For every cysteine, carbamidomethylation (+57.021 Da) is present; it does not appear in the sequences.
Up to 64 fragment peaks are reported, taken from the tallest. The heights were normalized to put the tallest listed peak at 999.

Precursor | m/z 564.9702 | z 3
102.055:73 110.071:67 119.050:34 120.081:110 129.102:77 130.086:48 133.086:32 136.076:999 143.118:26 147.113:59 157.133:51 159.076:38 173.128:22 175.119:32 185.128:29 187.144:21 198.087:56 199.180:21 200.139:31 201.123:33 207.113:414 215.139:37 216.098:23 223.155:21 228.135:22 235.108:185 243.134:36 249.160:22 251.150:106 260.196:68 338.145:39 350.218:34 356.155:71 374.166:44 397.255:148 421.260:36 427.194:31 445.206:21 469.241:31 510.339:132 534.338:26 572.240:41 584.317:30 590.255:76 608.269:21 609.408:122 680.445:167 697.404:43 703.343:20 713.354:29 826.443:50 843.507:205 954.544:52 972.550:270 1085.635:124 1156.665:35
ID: YAGTGSAIEYAVLHLK
Conf.: high, 99%
PTMs: none; Chemical formula: C78H121N19O23; Calculated mass: 1691.8883 Da; Cleavages seen: 11 of 15; Protein: Carbonic anhydrase (11428425, G7KIQ9); Location: 198-213; Neutral mass: 1691.889 Da
Fragment assignments:
| m/z | ion |
|---|---|
| 102.055 | imm(E) |
| 110.071 | imm(H) |
| 129.102 | y1-H2O |
| 130.086 | y1-NH3 |
| 136.076 | imm(Y) |
| 147.113 | y1 |
| 157.133 | int. AI-CO |
| 159.076 | int. GT |
| 185.128 | int. AI |
| 198.087 | int. GTG-H2O |
| 207.113 | a2 |
| 215.139 | int. IE-CO |
| 216.098 | int. GTG |
| 223.155 | int. LH-CO |
| 235.108 | b2 |
| 243.134 | int. IE |
| 251.150 | int. LH |
| 260.196 | y2 |
| 350.218 | int. VLH |
| 397.255 | y3 |
| 510.339 | y4 |
| 590.255 | b7-H2O |
| 608.269 | b7 |
| 609.408 | y5 |
| 680.445 | y6 |
| 703.343 | b8-H2O |
| 843.507 | y7 |
| 954.544 | y8-H2O |
| 972.550 | y8 |
| 1085.635 | y9 |
| 1156.665 | y10 |

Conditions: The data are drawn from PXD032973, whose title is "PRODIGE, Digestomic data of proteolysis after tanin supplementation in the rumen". The biological source of the sample is Medicago x varia. The study examines how tannin supplementation affects the fate of dietary alfalfa protein along the ruminant digestive tract, using a dynamic in vitro digester under controlled conditions. Peptides and proteins released during digestion were identified by high-resolution LC-MS/MS with label-free quantitation. The protease here was trypsin.